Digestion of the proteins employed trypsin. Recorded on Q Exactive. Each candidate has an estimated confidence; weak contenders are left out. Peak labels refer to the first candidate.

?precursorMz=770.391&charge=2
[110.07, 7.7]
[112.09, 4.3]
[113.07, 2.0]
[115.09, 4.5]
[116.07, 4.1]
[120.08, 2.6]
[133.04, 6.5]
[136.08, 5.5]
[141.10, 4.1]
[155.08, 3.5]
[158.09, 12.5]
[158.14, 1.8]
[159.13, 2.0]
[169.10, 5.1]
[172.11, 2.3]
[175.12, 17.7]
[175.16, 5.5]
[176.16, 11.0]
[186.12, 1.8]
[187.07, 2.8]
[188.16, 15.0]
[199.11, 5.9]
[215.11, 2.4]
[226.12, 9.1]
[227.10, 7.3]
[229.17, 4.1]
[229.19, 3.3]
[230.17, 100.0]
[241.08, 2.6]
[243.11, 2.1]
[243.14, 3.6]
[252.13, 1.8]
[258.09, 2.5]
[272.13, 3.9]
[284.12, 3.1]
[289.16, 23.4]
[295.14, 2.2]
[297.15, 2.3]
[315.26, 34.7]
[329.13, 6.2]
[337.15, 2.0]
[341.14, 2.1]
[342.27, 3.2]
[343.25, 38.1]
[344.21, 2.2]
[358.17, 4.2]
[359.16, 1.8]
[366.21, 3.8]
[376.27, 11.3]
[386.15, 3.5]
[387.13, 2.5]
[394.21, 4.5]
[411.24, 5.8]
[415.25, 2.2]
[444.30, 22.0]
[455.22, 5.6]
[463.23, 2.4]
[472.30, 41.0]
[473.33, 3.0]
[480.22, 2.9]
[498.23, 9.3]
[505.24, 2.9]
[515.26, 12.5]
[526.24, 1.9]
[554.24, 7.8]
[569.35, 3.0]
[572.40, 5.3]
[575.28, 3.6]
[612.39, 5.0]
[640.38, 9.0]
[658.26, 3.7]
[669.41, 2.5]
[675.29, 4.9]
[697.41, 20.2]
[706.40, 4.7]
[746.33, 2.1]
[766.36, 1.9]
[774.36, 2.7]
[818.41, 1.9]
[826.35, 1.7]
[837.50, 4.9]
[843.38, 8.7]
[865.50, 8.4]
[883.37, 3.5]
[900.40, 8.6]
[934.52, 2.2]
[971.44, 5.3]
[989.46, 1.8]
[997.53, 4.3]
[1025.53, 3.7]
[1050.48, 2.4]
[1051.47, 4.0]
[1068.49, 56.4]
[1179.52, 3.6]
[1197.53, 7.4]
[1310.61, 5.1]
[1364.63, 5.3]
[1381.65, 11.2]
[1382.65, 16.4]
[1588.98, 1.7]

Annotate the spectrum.
y1 at 175.12, y3 at 289.16, y5 at 515.26, y6 at 675.29, y7 at 746.33, y8 at 843.38, y9 at 900.40, y10 at 971.44, y11 at 1068.49, y12 at 1197.53, b1 at 343.25, b2 at 472.30, b3 at 569.35, b4 at 640.38, b5 at 697.41, b7 at 865.50, b8 at 1025.53, y1-17 at 158.09, y2-17 at 215.11, y3-17 at 272.13, y5-17 at 498.23, y6-17 at 658.26, y8-17 at 826.35, y9-17 at 883.37, y11-18 at 1050.48, y11-17 at 1051.47, y12-18 at 1179.52, a1 at 315.26, a2 at 444.30, a4 at 612.39, a5 at 669.41, a7 at 837.50, a8 at 997.53, int. PA-28 at 141.10, int. GP at 155.08, int. PA at 169.10, int. EG at 187.07, int. EP-28 at 199.11, int. PAG at 226.12, int. EP at 227.10, int. C[+57.0215]P at 258.09, int. PEG at 284.12, int. AGPA at 297.15, int. PAC[+57.0215] at 329.13, int. PEGG at 341.14, int. GPAC[+57.0215] at 386.15, int. C[+57.0215]PE at 387.13, int. PAGPA at 394.21, int. PAGPAC[+57.0215] at 554.24, imm. R-17 at 112.09, imm. C(cam) at 133.04, tag ion at 230.17

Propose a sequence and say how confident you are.
1. [+229.1629]-LEPAGPAC[+57.0215]PEGGR (99%)